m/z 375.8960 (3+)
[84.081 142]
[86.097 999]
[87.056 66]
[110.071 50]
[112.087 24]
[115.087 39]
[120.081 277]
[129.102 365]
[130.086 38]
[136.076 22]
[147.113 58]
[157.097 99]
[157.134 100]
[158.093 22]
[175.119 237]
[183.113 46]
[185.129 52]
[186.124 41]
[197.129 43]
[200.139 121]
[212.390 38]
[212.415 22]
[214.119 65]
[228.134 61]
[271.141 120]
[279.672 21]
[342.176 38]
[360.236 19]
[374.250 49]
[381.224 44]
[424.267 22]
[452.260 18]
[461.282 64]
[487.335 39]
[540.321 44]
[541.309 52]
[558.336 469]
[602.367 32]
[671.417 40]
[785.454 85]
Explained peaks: [(175.119, "y_1"), (360.236, "y_3"), (461.282, "y_4"), (558.336, "y_5"), (279.672, "y_5^2"), (671.417, "y_6"), (785.454, "y_7"), (185.129, "b_2"), (158.093, "y_1-17"), (540.321, "y_5-18"), (541.309, "y_5-17"), (157.134, "a_2"), (129.102, "internal-GV-28"), (157.097, "internal-GV"), (186.124, "internal-GK"), (200.139, "internal-NI-28"), (214.119, "internal-VN"), (228.134, "internal-NI"), (271.141, "internal-GVN"), (342.176, "internal-AGVN"), (84.081, "imm. K-17"), (86.097, "imm. L/I"), (87.056, "imm. N"), (112.087, "imm. R-17")]
Possible peptides: {"IAGVNIPTGKR": "very strong"}
Error: -0.4 ppm; Matched intensity: 80%; Cleavages seen: 7 of 10; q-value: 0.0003; Measured neutral mass: 1124.666 Da

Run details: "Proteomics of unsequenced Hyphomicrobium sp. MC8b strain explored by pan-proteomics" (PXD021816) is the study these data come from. The sample was obtained from Hyphomicrobium sp. MC8b. Conditions of this sample: strain: MC8b; material: cells; medium: mineral minimal medium; time: exponential phase; genome: PRJEB40967. enzyme=trypsin. MS instrument: Q Exactive HF.